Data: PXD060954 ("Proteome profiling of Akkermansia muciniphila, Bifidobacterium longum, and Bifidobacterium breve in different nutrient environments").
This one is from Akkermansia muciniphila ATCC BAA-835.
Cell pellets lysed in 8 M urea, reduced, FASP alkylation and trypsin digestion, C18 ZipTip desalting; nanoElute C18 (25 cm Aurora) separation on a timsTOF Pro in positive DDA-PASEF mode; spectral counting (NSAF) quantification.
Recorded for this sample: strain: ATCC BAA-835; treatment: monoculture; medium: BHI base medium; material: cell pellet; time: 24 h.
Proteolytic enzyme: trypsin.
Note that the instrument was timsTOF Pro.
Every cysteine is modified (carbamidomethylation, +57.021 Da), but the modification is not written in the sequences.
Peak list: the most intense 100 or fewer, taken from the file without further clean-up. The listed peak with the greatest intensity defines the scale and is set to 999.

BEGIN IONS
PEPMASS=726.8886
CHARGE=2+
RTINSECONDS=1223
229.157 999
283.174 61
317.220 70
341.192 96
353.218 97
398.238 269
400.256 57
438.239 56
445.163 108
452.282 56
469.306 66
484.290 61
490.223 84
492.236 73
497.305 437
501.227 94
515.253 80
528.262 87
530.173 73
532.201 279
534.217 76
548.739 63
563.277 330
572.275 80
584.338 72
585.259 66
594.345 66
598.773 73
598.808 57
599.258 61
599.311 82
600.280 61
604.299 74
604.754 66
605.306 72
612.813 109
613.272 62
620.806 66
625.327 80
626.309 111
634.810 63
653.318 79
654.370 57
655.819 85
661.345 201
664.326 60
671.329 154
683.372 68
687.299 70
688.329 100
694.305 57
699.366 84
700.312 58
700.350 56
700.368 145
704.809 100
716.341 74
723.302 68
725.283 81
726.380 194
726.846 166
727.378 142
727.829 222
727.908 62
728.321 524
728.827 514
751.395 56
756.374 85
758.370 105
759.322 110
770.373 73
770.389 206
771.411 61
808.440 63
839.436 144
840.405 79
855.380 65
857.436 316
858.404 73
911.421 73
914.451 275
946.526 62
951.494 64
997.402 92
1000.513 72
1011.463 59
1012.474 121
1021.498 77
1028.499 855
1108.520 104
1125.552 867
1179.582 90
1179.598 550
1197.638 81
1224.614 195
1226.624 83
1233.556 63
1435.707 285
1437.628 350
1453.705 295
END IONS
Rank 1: VGIQVSDASGNPVPL
Confidence: very strong, 99%
PTMs: none
Formula: C63H105N17O22
Calculated mass: 1451.7620 Da
Mass error: +0.4 ppm
Matched intensity: 35%
From protein: Outer membrane autotransporter barrel domain protein (Amuc_0687, B2UPY9)
Protein's organism: Akkermansia muciniphila
Marked peaks:
ion	m/z
y2	229.157
b4	398.238
b5	497.305
b6	584.338
y7	683.372
b7	699.366
b8	770.389
b9-H2O	839.436
b9-NH3	840.405
b9	857.436
b10	914.451
b11-NH3	1011.463
b11	1028.499
b12-NH3	1108.520
b12	1125.552
b13	1224.614